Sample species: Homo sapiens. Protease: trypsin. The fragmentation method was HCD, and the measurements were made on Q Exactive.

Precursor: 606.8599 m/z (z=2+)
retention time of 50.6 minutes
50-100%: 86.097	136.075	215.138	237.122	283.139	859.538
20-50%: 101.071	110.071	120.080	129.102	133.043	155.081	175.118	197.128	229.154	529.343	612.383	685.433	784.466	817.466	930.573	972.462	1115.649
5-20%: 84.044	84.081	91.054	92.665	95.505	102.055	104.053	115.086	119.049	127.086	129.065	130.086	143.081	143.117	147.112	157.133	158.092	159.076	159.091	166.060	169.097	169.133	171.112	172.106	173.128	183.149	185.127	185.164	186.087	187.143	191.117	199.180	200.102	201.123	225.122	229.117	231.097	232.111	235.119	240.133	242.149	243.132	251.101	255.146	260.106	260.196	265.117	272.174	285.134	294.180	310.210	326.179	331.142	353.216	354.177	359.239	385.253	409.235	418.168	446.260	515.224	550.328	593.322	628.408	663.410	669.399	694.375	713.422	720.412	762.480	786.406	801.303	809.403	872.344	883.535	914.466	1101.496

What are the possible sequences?
PGQAPVLVIYR [confident]

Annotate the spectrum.
ion	m/z
imm Q-NH3	84.04
imm L/I	86.10
imm Q	101.07
a2	127.09
imm Y	136.08
b2	155.08
y1-NH3	158.09
y1	175.12
a3	255.15
b3	283.14
internal-PVL	310.21
a4	326.18
b4	354.18
y4	550.33
y5	663.41
y6	762.48
y7	859.54
y8	930.57
y10	1115.65